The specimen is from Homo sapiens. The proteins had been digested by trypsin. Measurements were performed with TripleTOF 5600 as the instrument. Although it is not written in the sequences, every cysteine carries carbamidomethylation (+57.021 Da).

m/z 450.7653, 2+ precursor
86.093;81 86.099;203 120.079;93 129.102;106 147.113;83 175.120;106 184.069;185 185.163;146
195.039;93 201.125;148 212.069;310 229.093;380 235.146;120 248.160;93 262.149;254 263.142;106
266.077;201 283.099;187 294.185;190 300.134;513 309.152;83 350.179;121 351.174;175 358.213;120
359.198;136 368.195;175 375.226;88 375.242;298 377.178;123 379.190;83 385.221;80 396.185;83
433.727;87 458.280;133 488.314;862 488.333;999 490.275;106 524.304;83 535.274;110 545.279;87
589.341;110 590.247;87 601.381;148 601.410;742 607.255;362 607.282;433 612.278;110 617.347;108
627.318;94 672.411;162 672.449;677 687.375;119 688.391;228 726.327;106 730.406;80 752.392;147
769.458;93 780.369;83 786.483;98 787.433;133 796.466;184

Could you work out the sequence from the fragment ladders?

The precursor m/z of 450.7653 at charge 2+ translates to a neutral mass of 899.516 Da.

From the C-terminus, the y series, with water plus one proton (19.018) as its origin:
y1 175.120: +156.102 = R
y3 375.242: +200.122 = a gap consistent with L/I + S, or T + V
y4 488.314: +113.072 = L/I
y5 601.410: +113.096 = L/I
y6 672.449: +71.039 = A
y7 786.483: +114.034 = N
Last y -> MH+ (whole peptide): 114.04 = N

From the N-terminus, the b series, with one proton (1.007) as its origin:
b2 229.093: +228.086 = a gap consistent with M + P, or N + N
b3 300.134: +71.041 = A

Partial sequence: NNALL<gap 200.122>R. Each L may be isoleucine.

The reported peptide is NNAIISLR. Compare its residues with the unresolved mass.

The gap of 200.122 is SL, calculated 200.116.
Peptide mass: 899.519 Da (calculated).

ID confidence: secure, 99%
Annotation: 175.12 -> y1 | 375.24 -> y3 | 488.31 -> y4 | 601.41 -> y5 | 672.45 -> y6 | 786.48 -> y7 | 229.09 -> b2 | 300.13 -> b3 | 358.21 -> y3-NH3 | 769.46 -> y7-NH3 | 212.07 -> b2-NH3 | 283.10 -> b3-NH3 | 396.19 -> b4-NH3 | 86.10 -> Imm-L/I